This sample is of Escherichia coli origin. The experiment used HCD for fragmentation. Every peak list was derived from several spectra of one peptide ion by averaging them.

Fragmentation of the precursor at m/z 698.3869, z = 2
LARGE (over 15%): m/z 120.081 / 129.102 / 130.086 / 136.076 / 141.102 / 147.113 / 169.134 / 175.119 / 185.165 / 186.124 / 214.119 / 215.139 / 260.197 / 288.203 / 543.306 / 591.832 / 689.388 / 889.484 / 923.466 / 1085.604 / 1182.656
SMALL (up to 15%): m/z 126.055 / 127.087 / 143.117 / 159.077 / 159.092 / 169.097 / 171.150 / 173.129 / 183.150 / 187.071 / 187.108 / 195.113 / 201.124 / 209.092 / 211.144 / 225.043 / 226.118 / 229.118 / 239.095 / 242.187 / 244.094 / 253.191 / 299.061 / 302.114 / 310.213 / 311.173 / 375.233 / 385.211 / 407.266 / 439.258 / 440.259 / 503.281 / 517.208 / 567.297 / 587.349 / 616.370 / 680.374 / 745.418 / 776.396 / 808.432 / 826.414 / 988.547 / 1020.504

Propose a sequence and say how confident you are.
NVPPVLC[Carbamidomethyl]LGADLK [0.99]

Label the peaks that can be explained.
129.102,y1-H2O
130.086,y1-NH3
147.113,y1
159.077,int AD-CO
186.124,a2
187.071,int AD
195.113,int PP
201.124,int DL-CO
214.119,b2
229.118,int DL
242.187,y2-H2O
244.094,int GAD
260.197,y2
310.213,int PVL
311.173,b3
407.266,int PPVL
503.281,y5
543.306,y10^2
567.297,int PPVLC[Carbamidomethyl]
591.832,y11^2
616.370,y6
680.374,int PPVLC[Carbamidomethyl]L
689.388,p-H2O^2
776.396,y7
889.484,y8
988.547,y9
1085.604,y10
1182.656,y11

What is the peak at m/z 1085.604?
m/z 1085.604, ion y10, the last 10 residues (PVLCLGADLK), charge 1+.